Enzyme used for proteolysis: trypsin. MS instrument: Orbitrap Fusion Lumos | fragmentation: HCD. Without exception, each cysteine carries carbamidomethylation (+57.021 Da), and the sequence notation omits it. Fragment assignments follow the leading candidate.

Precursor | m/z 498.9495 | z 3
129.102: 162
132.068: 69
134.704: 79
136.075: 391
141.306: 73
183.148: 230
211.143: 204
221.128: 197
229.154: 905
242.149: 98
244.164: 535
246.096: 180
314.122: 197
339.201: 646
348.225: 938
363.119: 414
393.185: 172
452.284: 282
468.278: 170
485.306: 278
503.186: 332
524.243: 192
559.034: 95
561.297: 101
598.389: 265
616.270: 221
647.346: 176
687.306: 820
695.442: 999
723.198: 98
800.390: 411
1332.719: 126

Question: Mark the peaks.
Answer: [(244.164, "y2"), (485.306, "y4"), (598.389, "y5"), (695.442, "y6"), (348.225, "y6++"), (503.186, "b4"), (616.270, "b5"), (687.306, "b6"), (800.390, "b7"), (129.102, "y1-H2O"), (468.278, "y4-NH3"), (183.148, "int. LP-CO"), (211.143, "int. LP"), (242.149, "int. IQ"), (339.201, "int. PIQ"), (452.284, "int. LPIQ"), (136.075, "immonium Y")]

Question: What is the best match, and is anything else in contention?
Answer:
1. YSDHIALPIQLPK (prob. 99%)